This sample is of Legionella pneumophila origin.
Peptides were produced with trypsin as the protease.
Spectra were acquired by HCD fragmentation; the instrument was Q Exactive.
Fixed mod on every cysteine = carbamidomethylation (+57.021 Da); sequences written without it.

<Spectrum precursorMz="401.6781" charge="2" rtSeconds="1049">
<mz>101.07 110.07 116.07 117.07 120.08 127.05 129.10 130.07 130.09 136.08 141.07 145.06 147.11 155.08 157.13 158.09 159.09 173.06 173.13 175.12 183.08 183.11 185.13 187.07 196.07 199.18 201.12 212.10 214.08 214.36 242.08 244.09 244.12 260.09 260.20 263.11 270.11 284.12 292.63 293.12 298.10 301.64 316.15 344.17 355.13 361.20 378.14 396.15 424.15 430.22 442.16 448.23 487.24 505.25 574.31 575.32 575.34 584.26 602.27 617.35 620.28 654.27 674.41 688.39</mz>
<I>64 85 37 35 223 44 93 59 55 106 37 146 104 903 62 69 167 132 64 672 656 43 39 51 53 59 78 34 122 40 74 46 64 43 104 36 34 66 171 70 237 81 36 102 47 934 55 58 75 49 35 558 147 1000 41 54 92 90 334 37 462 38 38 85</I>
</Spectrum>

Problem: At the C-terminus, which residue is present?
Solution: Arginine, i.e. R.

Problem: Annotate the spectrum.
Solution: {"101.07": "imm Q", "117.07": "int(GS-CO)", "127.05": "int(GS-H2O)", "145.06": "int(GS)", "155.08": "a(2)", "158.09": "y(1)-NH3", "159.09": "imm W", "173.06": "int(DG)", "175.12": "y(1)", "183.08": "b(2)", "187.07": "int(AD)", "242.08": "int(DGS-H2O)", "244.09": "int(ADG)", "244.12": "y(4)-H2O++", "260.09": "int(DGS)", "270.11": "a(3)", "298.10": "b(3)", "301.64": "y(5)-H2O++", "344.17": "y(2)-NH3", "355.13": "b(4)", "361.20": "y(2)", "424.15": "b(5)-H2O", "430.22": "y(3)-H2O", "442.16": "b(5)", "448.23": "y(3)", "487.24": "y(4)-H2O", "505.25": "y(4)", "602.27": "y(5)-H2O", "620.28": "y(5)"}

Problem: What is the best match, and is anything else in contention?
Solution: [Gln->pyro-Glu]-QADGSWR (firm)

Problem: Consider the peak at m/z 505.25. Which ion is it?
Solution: The peak at m/z 505.25 is assigned to y(4), which represents the last 4 residues (GSWR), charge 1+.